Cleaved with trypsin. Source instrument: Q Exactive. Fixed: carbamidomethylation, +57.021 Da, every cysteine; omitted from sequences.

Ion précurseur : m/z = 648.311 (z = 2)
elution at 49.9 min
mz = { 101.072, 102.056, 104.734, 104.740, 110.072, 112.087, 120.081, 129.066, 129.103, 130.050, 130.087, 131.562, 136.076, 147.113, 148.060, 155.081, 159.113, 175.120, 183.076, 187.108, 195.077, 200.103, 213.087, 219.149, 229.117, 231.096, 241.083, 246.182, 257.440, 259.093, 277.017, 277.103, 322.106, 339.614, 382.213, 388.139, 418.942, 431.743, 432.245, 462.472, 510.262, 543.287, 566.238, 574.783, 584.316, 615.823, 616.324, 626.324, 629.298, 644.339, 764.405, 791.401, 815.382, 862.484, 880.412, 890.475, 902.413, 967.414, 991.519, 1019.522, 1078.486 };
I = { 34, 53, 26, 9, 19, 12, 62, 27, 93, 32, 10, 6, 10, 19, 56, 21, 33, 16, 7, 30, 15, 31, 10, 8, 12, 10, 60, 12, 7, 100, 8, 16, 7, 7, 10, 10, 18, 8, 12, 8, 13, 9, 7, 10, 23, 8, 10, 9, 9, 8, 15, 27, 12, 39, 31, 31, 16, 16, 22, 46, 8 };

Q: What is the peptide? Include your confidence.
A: KREETFVEEE [99%]

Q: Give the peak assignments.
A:
m/z 102.056: imm E
m/z 112.087: imm R-17
m/z 120.081: imm F
m/z 130.050: y1-18
m/z 148.060: y1
m/z 259.093: y2-18
m/z 277.103: y2
m/z 388.139: y3-18
m/z 510.262: b8^2
m/z 543.287: b4
m/z 574.783: b9^2
m/z 626.324: b5-18
m/z 644.339: b5
m/z 791.401: b6
m/z 862.484: a7
m/z 890.475: b7
m/z 991.519: a8
m/z 1019.522: b8

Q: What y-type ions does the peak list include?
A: y1 and y2.

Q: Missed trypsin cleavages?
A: Yes, 2: after K1 and R2.